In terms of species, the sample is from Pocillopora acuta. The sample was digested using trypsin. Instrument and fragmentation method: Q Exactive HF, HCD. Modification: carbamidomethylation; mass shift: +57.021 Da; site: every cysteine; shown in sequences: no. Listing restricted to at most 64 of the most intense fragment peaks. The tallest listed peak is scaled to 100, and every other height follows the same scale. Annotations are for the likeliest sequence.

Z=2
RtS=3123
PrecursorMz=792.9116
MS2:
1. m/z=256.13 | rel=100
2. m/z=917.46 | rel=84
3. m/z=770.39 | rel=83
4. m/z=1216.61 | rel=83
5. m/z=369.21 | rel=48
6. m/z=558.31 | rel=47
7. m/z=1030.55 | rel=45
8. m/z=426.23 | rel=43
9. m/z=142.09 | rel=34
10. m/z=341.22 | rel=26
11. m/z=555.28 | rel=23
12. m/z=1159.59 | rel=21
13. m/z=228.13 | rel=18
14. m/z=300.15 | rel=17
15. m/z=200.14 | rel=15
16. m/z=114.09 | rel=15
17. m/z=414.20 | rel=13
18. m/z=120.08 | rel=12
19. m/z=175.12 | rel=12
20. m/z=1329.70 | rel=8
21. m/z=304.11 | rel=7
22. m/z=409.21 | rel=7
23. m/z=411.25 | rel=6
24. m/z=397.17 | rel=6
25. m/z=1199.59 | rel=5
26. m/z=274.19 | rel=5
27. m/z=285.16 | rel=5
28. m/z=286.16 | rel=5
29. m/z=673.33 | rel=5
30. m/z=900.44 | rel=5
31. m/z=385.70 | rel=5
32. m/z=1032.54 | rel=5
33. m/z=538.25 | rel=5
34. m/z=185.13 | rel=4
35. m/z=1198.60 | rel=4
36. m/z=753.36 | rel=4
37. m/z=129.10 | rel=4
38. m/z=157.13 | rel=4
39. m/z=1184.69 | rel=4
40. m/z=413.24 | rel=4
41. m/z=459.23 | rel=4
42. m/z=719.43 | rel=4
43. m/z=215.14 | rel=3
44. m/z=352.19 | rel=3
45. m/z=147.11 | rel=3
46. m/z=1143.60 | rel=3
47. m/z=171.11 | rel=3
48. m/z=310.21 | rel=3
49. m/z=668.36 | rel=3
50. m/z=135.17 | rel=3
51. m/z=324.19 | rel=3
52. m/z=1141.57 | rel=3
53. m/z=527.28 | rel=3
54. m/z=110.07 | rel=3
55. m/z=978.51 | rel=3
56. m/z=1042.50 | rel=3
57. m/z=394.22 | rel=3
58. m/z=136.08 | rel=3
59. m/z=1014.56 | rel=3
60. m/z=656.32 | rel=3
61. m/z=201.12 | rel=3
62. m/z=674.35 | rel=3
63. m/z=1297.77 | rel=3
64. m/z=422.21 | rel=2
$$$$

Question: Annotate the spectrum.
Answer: 110.07 imm. H, 114.09 a1, 120.08 imm. F, 142.09 b1, 171.11 int LG, 175.12 y1, 228.13 a2, 256.13 b2, 274.19 y2, 300.15 int LGE, 341.22 a3, 352.19 b3-NH3, 369.21 b3, 385.70 y6++, 394.22 y3-NH3, 409.21 b4-NH3, 411.25 y3, 413.24 int LGEI, 414.20 int NLGE, 426.23 b4, 459.23 y7++, 527.28 a5, 538.25 b5-NH3, 555.28 b5, 558.31 y4, 656.32 b11++, 668.36 b6, 753.36 y6-NH3, 770.39 y6, 900.44 y7-NH3, 917.46 y7, 1030.55 y8, 1141.57 y9-H2O, 1159.59 y9, 1198.60 y10-H2O, 1199.59 y10-NH3, 1216.61 y10, 1329.70 y11

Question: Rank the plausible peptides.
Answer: (ac)-VNLGEIFPDFHVR (firm, 99%)

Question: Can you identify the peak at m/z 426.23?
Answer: What appears at m/z 426.23 is b4, namely the first 4 residues (VNLG), charge 1+.